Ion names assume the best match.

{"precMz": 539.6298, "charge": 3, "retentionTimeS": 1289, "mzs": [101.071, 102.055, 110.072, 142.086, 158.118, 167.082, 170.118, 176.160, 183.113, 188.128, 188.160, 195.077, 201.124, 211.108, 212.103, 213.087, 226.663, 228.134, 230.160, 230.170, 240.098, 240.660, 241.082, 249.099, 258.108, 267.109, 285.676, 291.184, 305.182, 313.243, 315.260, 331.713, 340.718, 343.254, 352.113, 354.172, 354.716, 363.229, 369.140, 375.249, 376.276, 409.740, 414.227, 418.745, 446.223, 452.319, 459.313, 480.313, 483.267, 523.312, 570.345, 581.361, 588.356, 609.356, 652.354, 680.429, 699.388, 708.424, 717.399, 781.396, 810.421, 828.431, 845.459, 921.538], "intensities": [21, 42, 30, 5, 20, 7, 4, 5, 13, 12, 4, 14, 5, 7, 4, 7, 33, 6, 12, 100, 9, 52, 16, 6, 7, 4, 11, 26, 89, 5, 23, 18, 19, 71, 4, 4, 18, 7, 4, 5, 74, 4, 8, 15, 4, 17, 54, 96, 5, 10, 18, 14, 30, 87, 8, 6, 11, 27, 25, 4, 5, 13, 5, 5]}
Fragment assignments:
y1	376.276
y2	523.312
y3	652.354
y4	781.396
b1	343.254
b2	480.313
b2++	240.660
b3	609.356
b3++	305.182
b4	708.424
b4++	354.716
b5++	418.745
b6++	483.267
y2-CH4SO	459.313
y3-CH4SO	588.356
y4-CH4SO	717.399
y5-CH4SO	845.459
y5-H2O++	446.223
b5-H2O++	409.740
a1	315.260
a2	452.319
a3	581.361
a4	680.429
internal VQ	228.134
internal QE-H2O	240.098
internal HE-H2O	249.099
internal QE	258.108
internal HE	267.109
imm(Q)	101.071
imm(E)	102.055
imm(H)	110.072
tag ion	230.170
Peptide matches:
1. (tmt)-IHEVQEEM(ox)K(tmt), 99%
Molecular formula: C64[13C]8H119N15[15N]2O22S; Calculated monoisotopic mass: 1615.8645 Da; Precursor error: +1.9 ppm; Backbone bonds with an ion: 8 of 8

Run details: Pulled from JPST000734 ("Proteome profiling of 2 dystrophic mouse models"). Species sampled: Mus musculus. Conditions of this sample: strain: C57BL/6 background; material: tibialis anterior muscle; health: mixed: healthy and Duchenne muscular dystrophy models; time: 16 weeks of age; multiplexed genotypes: wild type, mdx, mdx52 (3 mice each); fraction: IEF fraction 69. Digestion enzyme: trypsin. How were the spectra acquired? On Q Exactive, using HCD.